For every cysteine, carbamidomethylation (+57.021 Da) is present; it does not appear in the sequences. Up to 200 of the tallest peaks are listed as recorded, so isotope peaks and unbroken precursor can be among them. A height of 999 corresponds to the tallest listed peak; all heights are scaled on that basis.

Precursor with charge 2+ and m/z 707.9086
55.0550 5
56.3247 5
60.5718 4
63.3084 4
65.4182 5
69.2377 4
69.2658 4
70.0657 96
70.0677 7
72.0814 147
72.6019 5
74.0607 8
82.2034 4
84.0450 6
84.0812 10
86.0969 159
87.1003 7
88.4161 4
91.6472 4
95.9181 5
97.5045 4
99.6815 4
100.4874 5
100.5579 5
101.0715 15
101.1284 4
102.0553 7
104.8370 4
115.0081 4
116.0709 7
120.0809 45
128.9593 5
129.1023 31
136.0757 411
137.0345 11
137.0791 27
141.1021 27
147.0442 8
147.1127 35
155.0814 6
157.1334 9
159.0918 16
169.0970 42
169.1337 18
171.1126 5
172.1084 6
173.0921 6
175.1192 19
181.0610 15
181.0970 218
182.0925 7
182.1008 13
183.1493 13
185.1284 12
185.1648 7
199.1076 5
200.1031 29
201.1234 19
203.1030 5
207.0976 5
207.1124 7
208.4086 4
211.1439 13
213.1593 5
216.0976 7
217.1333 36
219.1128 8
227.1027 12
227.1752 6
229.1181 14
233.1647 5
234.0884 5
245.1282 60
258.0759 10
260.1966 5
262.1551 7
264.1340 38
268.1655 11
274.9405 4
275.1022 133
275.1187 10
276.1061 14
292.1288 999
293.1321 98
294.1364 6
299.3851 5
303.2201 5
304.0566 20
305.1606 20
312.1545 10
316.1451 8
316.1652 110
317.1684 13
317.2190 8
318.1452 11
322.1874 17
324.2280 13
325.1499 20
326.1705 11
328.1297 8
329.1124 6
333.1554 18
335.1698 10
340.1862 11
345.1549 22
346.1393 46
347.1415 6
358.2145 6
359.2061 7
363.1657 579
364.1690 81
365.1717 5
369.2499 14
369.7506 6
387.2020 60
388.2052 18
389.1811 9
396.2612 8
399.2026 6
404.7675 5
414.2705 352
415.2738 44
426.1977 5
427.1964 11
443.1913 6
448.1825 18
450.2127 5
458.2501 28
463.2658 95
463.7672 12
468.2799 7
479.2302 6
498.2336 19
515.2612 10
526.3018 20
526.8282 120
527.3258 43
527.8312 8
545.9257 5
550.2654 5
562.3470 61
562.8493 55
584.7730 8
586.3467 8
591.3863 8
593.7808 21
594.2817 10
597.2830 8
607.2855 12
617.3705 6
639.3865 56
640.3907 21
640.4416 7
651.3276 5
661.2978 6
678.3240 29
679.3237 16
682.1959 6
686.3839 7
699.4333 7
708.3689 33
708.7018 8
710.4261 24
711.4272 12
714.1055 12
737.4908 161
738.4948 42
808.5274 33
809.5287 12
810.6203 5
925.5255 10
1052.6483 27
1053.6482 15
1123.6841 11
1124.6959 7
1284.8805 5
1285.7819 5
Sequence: YQAPFAPLIPGIK
Reliability: 0.99
PTMs: none
Chemical formula: C70H107N15O16
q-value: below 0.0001
From protein: acetylornithine transaminase (CNAG_00622, J9VM27)
Residues: 209-221
Protein's organism: Cryptococcus neoformans
Fragment ions: 70.0657: imm. P; 84.0450: imm. Q-NH3; 84.0812: imm. K-NH3; 86.0969: imm. L/I; 87.1003: imm. L/I isotope; 101.0715: imm. Q; 120.0809: imm. F; 129.1023: y1-H2O; 136.0757: imm. Y; 137.0791: imm. Y isotope; 141.1021: internal AP-CO; 147.1127: y1; 155.0814: internal PG; 169.0970: internal AP; 171.1126: internal GI; 172.1084: internal QA-CO; 183.1493: internal PL-CO; 200.1031: internal QA; 211.1439: internal PL; 217.1333: internal PF-CO; 219.1128: internal FA; 227.1752: internal LI; 245.1282: internal PF; 260.1966: y2; 264.1340: a2; 268.1655: internal IPG; 275.1022: b2-NH3; 276.1061: b2-NH3 isotope; 292.1288: b2; 293.1321: b2 isotope; 294.1364: b2 2nd isotope; 316.1652: internal APF; 317.1684: internal APF isotope; 317.2190: y3; 324.2280: internal PLI; 335.1698: a3; 345.1549: b3-H2O; 346.1393: b3-NH3; 347.1415: b3-NH3 isotope; 363.1657: b3; 364.1690: b3 isotope; 365.1717: b3 2nd isotope; 369.2499: y7²⁺; 369.7506: y7²⁺ isotope; 387.2020: internal APFA; 388.2052: internal APFA isotope; 396.2612: y4-H2O; 404.7675: y8²⁺; 414.2705: y4; 415.2738: y4 isotope; 443.1913: b4-NH3; 526.3018: internal PFAPL; 526.8282: y10²⁺; 527.3258: y10²⁺ isotope; 527.8312: y10²⁺ 2nd isotope; 562.3470: y11²⁺; 562.8493: y11²⁺ isotope; 591.3863: internal PLIPGI; 607.2855: b5; 639.3865: internal PFAPLI; 640.3907: internal PFAPLI isotope; 640.4416: y6; 661.2978: b6-NH3; 678.3240: b6; 679.3237: b6 isotope; 737.4908: y7; 738.4948: y7 isotope; 808.5274: y8; 809.5287: y8 isotope; 1052.6483: y10; 1053.6482: y10 isotope; 1123.6841: y11; 1124.6959: y11 isotope

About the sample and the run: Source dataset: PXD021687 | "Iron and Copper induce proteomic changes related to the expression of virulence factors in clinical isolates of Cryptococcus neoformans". The sample was taken from Cryptococcus neoformans VNI. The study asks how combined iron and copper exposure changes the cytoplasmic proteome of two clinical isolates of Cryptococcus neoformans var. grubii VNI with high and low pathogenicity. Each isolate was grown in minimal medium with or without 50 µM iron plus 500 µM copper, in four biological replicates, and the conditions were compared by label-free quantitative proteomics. Enzymatic digestion was performed using trypsin. The data come from Q Exactive HF.